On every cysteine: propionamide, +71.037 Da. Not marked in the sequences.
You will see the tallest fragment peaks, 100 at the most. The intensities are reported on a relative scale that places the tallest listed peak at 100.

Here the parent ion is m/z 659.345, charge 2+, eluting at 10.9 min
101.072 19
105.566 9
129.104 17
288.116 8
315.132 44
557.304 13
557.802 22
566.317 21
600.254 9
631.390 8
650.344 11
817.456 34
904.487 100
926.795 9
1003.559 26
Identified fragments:
- 631.390: y5
- 817.456: y7
- 904.487: y8
- 1003.559: y9
- 566.317: y10^2
- 315.132: b3
- 129.104: y1-H2O
- 557.304: y10-H2O^2
- 557.802: y10-NH3^2
- 650.344: parent-H2O^2
- 101.072: imm. Q
First choice: ADQVSGETLNRK
ID confidence: 90%
Elemental formula: C53H92N18O21
Calculated monoisotopic mass: 1316.6684 Da
Intensity explained: 90%
Observed mass: 1316.675 Da
Order not shown by the fragments: A1-D2, G6-E7, T8-K12

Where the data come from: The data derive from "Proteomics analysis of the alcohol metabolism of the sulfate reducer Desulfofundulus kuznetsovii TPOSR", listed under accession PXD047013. The sample under study is from Desulfofundulus sp. TPOSR. The sample: strain: TPOSR (DSM 110707); genome: GCF_011393055.1; material: cells; treatment: lactate (20 mM) as electron donor; time: mid-exponential phase. Proteins were cut into peptides with trypsin. Acquired on Orbitrap Exploris 480 with HCD.